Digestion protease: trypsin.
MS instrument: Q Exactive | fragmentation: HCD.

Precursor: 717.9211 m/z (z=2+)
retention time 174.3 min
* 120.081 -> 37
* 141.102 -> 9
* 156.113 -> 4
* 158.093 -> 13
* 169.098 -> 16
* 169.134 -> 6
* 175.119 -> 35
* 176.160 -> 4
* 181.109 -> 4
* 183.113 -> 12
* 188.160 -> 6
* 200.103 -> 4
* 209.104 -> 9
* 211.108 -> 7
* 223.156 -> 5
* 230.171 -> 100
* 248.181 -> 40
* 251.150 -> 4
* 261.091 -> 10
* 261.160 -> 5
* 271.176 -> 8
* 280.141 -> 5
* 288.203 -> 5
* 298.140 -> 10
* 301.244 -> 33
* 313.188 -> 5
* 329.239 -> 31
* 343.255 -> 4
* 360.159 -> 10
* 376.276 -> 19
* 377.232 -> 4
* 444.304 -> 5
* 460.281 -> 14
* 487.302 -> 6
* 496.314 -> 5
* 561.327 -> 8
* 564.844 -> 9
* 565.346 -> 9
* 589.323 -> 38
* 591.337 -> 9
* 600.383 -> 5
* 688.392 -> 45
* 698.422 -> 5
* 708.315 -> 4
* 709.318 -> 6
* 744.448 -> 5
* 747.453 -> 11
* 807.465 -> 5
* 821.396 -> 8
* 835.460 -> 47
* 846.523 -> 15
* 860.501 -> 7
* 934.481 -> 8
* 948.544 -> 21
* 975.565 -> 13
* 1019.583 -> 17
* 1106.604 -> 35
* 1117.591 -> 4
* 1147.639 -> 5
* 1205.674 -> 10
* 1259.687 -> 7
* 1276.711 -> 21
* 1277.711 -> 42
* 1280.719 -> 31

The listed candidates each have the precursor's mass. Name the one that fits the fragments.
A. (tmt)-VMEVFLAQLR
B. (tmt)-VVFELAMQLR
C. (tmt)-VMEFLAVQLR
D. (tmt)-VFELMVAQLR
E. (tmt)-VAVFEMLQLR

(tmt)-VMEVFLAQLR, choice A. Totals of matched b and y ions: 16 for A, 6 for B, 10 for C, 8 for D and 6 for E.

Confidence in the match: 99%
Assigned peaks:
* 120.081 = Imm-F
* 158.093 = y1-NH3
* 175.119 = y1
* 200.103 = internal-AQ
* 230.171 = cleaved tag
* 261.091 = internal-ME
* 261.160 = internal-FL
* 271.176 = y2-NH3
* 288.203 = y2
* 301.244 = a1
* 313.188 = internal-LAQ
* 329.239 = b1
* 360.159 = internal-MEV
* 460.281 = b2
* 487.302 = y4
* 561.327 = a3
* 589.323 = b3
* 600.383 = y5
* 688.392 = b4
* 747.453 = y6
* 807.465 = a5
* 835.460 = b5
* 846.523 = y7
* 948.544 = b6
* 975.565 = y8
* 1019.583 = b7
* 1106.604 = y9
* 1147.639 = b8